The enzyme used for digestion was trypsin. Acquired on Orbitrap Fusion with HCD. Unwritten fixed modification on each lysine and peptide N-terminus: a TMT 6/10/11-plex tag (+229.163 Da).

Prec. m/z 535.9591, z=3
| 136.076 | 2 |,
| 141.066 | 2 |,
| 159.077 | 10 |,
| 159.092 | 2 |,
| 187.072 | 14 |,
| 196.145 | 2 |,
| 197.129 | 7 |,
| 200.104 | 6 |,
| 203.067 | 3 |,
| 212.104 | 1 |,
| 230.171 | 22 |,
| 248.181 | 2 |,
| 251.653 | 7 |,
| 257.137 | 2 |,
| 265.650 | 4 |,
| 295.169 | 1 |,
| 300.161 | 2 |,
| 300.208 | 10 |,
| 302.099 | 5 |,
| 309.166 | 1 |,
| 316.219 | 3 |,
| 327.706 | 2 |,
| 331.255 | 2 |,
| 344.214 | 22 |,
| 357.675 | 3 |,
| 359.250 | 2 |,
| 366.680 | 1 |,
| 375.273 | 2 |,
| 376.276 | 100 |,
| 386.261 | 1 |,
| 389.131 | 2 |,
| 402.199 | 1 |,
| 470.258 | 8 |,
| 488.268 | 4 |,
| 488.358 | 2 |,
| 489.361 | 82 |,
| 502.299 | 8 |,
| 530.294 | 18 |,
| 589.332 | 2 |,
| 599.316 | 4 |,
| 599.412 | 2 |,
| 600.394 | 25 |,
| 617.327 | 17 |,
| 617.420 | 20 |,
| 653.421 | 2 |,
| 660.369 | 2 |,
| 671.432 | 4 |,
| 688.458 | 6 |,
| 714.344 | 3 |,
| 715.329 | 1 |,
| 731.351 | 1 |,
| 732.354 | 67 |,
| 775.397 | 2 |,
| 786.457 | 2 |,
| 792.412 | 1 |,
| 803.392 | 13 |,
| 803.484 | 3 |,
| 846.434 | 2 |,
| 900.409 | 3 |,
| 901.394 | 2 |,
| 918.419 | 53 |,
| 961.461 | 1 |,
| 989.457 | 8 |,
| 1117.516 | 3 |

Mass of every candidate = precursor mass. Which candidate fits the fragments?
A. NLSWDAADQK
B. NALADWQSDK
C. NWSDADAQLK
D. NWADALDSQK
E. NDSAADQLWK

Answer: C
Series b and y, matched ions: 2 for A, 2 for B, 13 for C, 3 for D and 3 for E.

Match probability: 99%
Assignments:
376.28: y1+
489.36: y2+
732.35: b4+
918.42: b6+
600.39: y3-NH3+
344.21: b1+
230.17: tag ion
617.42: y3+
530.29: b2+
617.33: b3+
187.07: internal-DA
803.39: b5+
159.08: internal-DA-CO
989.46: b7+
502.30: a2+
200.10: internal-AQ
688.46: y4+
302.10: internal-DAD
599.32: b3-H2O+
671.43: y4-NH3+
203.07: internal-SD
900.41: b6-H2O+
714.34: b4-H2O+
1117.52: b8+
316.22: a1+
803.48: y5+
589.33: a3+
599.41: y3-H2O+
359.25: y1-NH3+
786.46: y5-NH3+
389.13: internal-SDAD
159.09: W immonium
901.39: b6-NH3+
775.40: a5+
961.46: a7+
715.33: b4-NH3+